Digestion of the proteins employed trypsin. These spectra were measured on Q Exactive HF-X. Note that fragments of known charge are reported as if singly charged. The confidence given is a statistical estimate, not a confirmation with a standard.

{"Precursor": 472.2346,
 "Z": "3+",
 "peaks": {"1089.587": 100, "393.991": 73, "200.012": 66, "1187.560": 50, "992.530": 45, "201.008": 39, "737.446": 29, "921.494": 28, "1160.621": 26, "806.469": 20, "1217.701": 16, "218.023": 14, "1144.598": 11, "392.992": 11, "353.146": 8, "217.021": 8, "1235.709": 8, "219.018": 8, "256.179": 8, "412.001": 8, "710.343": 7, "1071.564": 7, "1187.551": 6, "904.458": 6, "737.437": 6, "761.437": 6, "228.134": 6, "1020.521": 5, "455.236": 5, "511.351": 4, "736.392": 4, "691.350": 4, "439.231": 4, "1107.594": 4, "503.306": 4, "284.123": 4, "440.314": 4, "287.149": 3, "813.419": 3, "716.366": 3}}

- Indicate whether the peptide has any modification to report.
  Yes (phosphorylation on S7, a heavy SILAC label on R12 and a heavy SILAC label on R13).

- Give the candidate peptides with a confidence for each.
  GVAPADS[Phospho]PEAPR[Label:13C(6)]R[Label:13C(6)]
Conf.: 99%

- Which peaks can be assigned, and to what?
  440.314 (y3), 511.351 (y4), 256.179 (y4++), 737.446 (y6), 1187.560 (y10), 228.134 (b3), 806.469 (y7-H3PO4), 921.494 (y8-H3PO4), 992.530 (y9-H3PO4), 1089.587 (y10-H3PO4), 1160.621 (y11-H3PO4), 284.123 (internal PAD)

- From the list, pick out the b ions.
  b3.

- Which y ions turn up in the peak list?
  y3, y4, y6 and y10.